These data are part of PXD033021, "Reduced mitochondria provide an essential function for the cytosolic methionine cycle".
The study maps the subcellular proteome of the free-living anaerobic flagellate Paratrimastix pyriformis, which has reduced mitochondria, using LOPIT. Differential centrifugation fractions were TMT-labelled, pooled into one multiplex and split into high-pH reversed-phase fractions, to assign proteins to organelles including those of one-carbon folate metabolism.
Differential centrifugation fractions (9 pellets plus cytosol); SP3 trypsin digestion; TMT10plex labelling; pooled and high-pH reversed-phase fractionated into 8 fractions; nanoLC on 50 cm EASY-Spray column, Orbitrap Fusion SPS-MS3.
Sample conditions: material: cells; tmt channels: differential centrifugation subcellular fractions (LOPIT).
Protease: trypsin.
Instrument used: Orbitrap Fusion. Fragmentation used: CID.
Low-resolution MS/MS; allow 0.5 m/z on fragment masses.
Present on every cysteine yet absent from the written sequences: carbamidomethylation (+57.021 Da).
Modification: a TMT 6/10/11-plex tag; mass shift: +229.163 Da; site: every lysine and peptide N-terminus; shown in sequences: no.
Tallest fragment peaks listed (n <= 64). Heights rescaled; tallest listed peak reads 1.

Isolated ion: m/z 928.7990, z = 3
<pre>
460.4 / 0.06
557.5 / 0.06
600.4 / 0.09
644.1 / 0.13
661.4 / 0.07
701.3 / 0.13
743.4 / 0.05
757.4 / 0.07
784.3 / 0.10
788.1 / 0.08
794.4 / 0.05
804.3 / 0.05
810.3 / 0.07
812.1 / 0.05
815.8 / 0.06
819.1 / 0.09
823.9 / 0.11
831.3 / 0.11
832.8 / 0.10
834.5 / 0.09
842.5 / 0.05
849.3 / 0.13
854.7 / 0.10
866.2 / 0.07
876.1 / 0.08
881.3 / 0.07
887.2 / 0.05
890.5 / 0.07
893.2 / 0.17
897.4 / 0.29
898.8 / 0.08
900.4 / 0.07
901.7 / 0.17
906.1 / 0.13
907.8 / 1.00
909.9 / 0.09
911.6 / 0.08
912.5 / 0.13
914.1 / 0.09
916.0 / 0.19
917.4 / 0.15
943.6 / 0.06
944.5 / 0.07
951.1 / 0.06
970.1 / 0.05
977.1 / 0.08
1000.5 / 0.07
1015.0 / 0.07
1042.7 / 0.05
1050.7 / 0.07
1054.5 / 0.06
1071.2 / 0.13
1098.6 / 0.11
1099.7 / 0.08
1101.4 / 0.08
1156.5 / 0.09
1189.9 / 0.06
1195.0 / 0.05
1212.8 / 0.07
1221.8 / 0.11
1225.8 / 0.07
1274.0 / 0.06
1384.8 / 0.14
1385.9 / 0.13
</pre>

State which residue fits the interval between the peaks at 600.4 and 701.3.
Observed 100.9, residue mass 101.0, matched to threonine (T).

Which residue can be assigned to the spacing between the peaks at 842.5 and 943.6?
That is a gap of 101.1, so it matches threonine (T) (residue mass 101.0).

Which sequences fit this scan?
#1 IWDVVTGVLGDTGEHQM(ox)TPEQAR (confidence 0.98)

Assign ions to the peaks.
600.4 = y5, 701.3 = y6, 557.5 = y9^2, 893.2 = y16^2, 1071.2 = y20^2, 1221.8 = y22^2, 842.5 = b5, 943.6 = b6, 1000.5 = b7, 1212.8 = b9, 1384.8 = b11, 1042.7 = b17^2, 831.3 = y7-17, 834.5 = y15-18^2, 912.5 = y17-18^2, 1385.9 = b11 M+1